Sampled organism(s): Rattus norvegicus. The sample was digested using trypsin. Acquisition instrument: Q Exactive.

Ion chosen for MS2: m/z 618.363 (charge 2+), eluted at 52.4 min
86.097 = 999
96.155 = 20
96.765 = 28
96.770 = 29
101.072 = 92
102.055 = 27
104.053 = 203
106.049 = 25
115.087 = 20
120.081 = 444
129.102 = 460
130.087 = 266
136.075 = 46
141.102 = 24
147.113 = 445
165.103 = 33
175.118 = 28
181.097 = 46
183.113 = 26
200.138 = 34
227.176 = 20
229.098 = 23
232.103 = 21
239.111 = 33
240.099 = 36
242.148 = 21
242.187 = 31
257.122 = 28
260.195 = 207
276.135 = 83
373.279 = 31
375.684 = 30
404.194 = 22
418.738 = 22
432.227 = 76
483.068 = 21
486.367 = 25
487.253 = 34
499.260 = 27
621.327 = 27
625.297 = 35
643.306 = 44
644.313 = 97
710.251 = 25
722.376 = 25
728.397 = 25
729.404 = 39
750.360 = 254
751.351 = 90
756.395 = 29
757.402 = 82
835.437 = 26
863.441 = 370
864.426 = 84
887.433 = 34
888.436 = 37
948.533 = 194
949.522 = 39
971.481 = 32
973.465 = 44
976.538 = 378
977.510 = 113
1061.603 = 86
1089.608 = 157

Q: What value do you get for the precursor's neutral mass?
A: 1234.711 Da, found by subtracting 1.00728 from the m/z and multiplying the difference by 2.

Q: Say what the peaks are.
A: 147.113 y1 +K, 260.195 y2 +L, 373.279 y3 +L, 486.367 y4 +L, 621.327 b5, 750.360 b6 +E, 375.684 b6++, 863.441 b7 +L, 432.227 b7++, 976.538 b8 +L, 1089.608 b9 +L, 129.102 y1-H2O, 130.087 y1-NH3, 242.187 y2-H2O, 948.533 y8-H2O, 949.522 y8-NH3, 1061.603 y9-H2O, 227.176 internal LL, 86.097 Imm-L/I, 102.055 Imm-E, 104.053 Imm-M, 136.075 Imm-Y

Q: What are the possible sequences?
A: RLGMYELLLK, probability 95%

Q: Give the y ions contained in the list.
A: y1, y2, y3 and y4.

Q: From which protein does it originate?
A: Inter alpha-trypsin inhibitor, heavy chain 4 (Itih4, F7EYF5), residues 153 to 162.